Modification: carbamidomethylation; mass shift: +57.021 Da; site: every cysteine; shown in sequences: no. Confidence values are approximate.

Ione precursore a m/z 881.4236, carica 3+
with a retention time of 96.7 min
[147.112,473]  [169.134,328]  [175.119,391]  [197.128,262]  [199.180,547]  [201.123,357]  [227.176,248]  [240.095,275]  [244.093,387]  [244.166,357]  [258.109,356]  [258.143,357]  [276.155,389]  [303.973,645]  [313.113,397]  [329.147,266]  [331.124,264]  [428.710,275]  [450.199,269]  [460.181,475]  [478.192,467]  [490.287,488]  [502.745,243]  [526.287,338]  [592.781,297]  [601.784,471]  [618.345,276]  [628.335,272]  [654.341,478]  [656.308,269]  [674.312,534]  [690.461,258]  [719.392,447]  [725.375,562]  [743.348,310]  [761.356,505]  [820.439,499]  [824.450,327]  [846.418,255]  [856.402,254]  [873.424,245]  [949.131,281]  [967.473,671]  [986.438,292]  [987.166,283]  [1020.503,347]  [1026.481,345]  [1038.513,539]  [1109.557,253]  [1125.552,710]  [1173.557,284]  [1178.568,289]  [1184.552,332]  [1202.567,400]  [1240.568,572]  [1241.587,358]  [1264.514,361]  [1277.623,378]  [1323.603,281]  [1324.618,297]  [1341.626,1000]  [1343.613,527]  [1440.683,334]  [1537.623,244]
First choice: QDSFPVSLEQAVTDSAM(ox)TTQTLEK [almost certain, 99%]
Modified residues: oxidation on M17
Theoretical neutral mass: 2641.2429 Da
Mass error: +2.3 ppm
Share of listed intensity explained: 59%
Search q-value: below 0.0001
From protein: Microtubule-associated protein (MAP2, F1MEW3)
Residues: 663-686
Taxon: Bos taurus
Neutral mass: 2641.249 Da
Fragment annotation:
[147.112,473][y1]  [169.134,328][int PV-CO]  [175.119,391][n/a]  [197.128,262][int PV]  [199.180,547][n/a]  [201.123,357][int SL]  [227.176,248][n/a]  [240.095,275][n/a]  [244.093,387][b2]  [244.166,357][n/a]  [258.109,356][int EQ]  [258.143,357][y2-H2O]  [276.155,389][y2]  [303.973,645][n/a]  [313.113,397][b3-H2O]  [329.147,266][int EQA]  [331.124,264][b3]  [428.710,275][n/a]  [450.199,269][a4]  [460.181,475][b4-H2O]  [478.192,467][b4]  [490.287,488][y4]  [502.745,243][n/a]  [526.287,338][int PVSLE]  [592.781,297][n/a]  [601.784,471][n/a]  [618.345,276][y5]  [628.335,272][n/a]  [654.341,478][int PVSLEQ]  [656.308,269][b6-H2O]  [674.312,534][b6]  [690.461,258][n/a]  [719.392,447][y6]  [725.375,562][n/a]  [743.348,310][n/a]  [761.356,505][n/a]  [820.439,499][y7]  [824.450,327][n/a]  [846.418,255][n/a]  [856.402,254][n/a]  [873.424,245][n/a]  [949.131,281][n/a]  [967.473,671][y8]  [986.438,292][b9-NH3]  [987.166,283][n/a]  [1020.503,347][y9-H2O]  [1026.481,345][n/a]  [1038.513,539][y9]  [1109.557,253][n/a]  [1125.552,710][y10]  [1173.557,284][n/a]  [1178.568,289][n/a]  [1184.552,332][b11-H2O]  [1202.567,400][b11]  [1240.568,572][y11]  [1241.587,358][n/a]  [1264.514,361][n/a]  [1277.623,378][y12-CH4SO]  [1323.603,281][y12-H2O]  [1324.618,297][y12-H2O 13C]  [1341.626,1000][y12]  [1343.613,527][n/a]  [1440.683,334][y13]  [1537.623,244][n/a]

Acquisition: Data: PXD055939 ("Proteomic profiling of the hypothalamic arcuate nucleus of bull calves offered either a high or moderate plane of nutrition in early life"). This one is from Bos taurus. Sample details: material: hypothalamic arcuate nucleus. The proteins had been digested by trypsin. The instrument in this experiment was Q Exactive HF; ions were fragmented by HCD.